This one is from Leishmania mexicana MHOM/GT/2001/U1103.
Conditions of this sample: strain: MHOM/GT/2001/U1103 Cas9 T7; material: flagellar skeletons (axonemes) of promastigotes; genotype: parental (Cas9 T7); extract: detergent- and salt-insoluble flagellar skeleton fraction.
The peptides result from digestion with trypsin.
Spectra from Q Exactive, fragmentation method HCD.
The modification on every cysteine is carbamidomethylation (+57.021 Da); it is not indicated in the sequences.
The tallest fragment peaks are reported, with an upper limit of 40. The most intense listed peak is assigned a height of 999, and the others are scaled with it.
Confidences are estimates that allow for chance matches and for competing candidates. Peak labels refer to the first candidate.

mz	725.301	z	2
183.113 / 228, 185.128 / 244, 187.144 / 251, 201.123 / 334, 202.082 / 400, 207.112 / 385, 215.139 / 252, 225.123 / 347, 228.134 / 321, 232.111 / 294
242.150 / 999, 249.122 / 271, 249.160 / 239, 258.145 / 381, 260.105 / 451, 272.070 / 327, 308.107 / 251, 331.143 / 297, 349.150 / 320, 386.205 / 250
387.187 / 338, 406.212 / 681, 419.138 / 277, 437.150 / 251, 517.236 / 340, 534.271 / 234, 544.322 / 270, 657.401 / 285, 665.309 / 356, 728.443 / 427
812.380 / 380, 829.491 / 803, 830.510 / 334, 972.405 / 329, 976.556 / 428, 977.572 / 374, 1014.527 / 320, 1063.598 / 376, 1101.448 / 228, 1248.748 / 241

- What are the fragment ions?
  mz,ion
406.212,y(3) +CVK
534.271,y(4) +Q
665.309,y(5) +M
812.380,y(6) +F
972.405,y(7) +C
1101.448,y(8) +E
202.082,b(2) +NS
349.150,b(3) +F
517.236,y(4)-NH3
331.143,b(3)-H2O
419.138,FEC-H2O internal
437.150,FEC internal

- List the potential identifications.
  {"NSFECFMQCVK": 0.99}
Likely co-fragmented peptide: LGTNSFTALNVVGR [z=2] - b(4) 386.205, y(5) 544.322, y(6) 657.401, y(7) 728.443, y(8) 829.491, y(9) 976.556